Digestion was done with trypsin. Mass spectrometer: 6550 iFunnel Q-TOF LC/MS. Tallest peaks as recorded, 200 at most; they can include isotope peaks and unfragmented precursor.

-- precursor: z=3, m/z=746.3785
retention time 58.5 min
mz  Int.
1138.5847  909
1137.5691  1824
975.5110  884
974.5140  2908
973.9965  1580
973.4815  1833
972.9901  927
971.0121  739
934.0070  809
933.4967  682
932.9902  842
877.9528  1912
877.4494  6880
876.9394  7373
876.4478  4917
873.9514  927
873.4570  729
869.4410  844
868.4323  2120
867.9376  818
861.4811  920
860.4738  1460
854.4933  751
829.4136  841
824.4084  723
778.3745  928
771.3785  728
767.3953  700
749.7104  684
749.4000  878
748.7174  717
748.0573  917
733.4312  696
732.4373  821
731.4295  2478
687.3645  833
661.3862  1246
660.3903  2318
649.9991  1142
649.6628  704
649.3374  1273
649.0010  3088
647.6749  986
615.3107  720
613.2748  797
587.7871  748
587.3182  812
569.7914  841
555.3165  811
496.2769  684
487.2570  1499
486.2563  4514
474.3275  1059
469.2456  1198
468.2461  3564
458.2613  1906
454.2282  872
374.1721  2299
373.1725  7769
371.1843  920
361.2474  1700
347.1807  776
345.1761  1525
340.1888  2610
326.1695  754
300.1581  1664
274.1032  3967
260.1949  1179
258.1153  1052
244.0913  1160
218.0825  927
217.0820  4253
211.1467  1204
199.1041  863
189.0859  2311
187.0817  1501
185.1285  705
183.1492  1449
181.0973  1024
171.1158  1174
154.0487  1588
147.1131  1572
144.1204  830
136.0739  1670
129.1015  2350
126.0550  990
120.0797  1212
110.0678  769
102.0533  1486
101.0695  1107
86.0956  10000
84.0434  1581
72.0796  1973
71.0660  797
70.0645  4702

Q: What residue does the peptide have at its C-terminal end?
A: Lysine, symbol K.

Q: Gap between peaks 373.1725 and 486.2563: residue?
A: The peaks are 113.0838 apart, matching leucine or isoleucine (L/I) with residue mass 113.0841.

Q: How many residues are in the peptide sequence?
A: A total of 20 residues.

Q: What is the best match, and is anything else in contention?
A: SEGVIPLEQFYNEAGELTIK (99%)

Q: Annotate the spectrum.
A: imm(P) 70.0645, imm(V) 72.0796, imm(E-H2O) 84.0434, imm(L/I) 86.0956, imm(Q) 101.0695, imm(F) 120.0797, y1-H2O 129.1015, imm(Y) 136.0739, y1 147.1131, a2 189.0859, b2 217.0820, internal NE 244.0913, y2 260.1949, b3 274.1032, internal GEL 300.1581, internal PLE 340.1888, a4 345.1761, y3 361.2474, b4 373.1725, b4 isotope 374.1721, a5 458.2613, b5-H2O 468.2461, b5-H2O isotope 469.2456, y4 474.3275, b5 486.2563, b5 isotope 487.2570, internal PLEQF 615.3107, y6 660.3903, y7 731.4295, y7 isotope 732.4373, y13^2+ 771.3785, internal PLEQFY 778.3745, y8 860.4738, y8 isotope 861.4811, y15-NH3^2+ 867.9376, y15^2+ 876.4478, y16^2+ 932.9902, y16^2+ isotope 933.4967, y9 974.5140, y9 isotope 975.5110, y10 1137.5691

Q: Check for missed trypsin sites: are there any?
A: It has none.

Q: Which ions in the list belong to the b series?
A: b2, b3, b4 and b5.

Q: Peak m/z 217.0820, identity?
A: The ion observed at m/z 217.0820 is b2. It represents the first 2 residues (SE), charge 1+.